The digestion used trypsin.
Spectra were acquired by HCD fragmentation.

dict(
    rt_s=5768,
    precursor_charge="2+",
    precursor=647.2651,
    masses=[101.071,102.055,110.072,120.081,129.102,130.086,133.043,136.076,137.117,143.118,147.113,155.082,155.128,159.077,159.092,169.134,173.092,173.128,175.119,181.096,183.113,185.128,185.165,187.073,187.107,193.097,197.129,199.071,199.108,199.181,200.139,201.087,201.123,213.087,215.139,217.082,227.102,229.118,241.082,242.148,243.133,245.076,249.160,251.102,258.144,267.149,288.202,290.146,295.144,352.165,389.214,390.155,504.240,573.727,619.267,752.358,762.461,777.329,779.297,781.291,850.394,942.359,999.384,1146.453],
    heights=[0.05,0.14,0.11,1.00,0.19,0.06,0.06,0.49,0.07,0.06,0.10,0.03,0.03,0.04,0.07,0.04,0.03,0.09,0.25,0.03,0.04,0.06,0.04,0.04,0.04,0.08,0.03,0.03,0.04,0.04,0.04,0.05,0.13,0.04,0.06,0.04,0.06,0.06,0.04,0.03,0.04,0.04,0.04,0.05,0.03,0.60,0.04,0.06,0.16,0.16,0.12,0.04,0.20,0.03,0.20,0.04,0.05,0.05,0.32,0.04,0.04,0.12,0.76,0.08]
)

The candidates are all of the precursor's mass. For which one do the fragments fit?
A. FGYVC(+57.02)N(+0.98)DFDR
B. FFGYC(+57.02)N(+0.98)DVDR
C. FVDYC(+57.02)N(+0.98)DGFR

B
Compare the matched b and y ions: 4 for A, 13 for B and 3 for C.

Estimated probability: 0.99
Fragment ions: immonium F (120.081), immonium C(cam) (133.043), immonium Y (136.076), y1 (175.119), a2 (267.149), y2 (290.146), b2 (295.144), b3 (352.165), y3 (389.214), y6++ (390.155), y4 (504.240), y9++ (573.727), y5 (619.267), y6 (779.297), y7 (942.359), y8 (999.384), y9 (1146.453)